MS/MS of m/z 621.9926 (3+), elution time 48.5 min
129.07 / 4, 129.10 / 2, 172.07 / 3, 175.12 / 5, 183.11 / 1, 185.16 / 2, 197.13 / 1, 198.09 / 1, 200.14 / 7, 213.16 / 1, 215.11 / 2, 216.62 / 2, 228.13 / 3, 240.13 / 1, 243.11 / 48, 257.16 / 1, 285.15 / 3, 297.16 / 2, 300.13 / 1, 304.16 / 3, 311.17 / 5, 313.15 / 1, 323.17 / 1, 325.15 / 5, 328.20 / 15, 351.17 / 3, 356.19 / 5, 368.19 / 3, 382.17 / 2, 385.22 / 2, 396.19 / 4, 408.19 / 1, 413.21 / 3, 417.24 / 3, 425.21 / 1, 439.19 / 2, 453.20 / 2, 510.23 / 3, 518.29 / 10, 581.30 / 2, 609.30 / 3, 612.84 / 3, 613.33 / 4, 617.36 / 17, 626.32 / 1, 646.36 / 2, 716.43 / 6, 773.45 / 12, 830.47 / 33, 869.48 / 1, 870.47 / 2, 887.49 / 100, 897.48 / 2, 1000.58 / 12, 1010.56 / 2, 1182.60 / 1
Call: no confident match
Observed mass: 1862.956 Da

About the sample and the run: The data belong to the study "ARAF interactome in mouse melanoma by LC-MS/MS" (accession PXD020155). This sample is of Mus musculus origin. Recorded for this sample: strain: NRAS-mutated mouse melanoma cells; material: cultured melanoma cells; medium: HAM F-12 with 10% fetal bovine serum; extract: anti-ARAF immunoprecipitation, on-bead tryptic digest. Peptides were generated by digestion with trypsin. Precursors were fragmented using HCD; instrument: Q Exactive HF-X.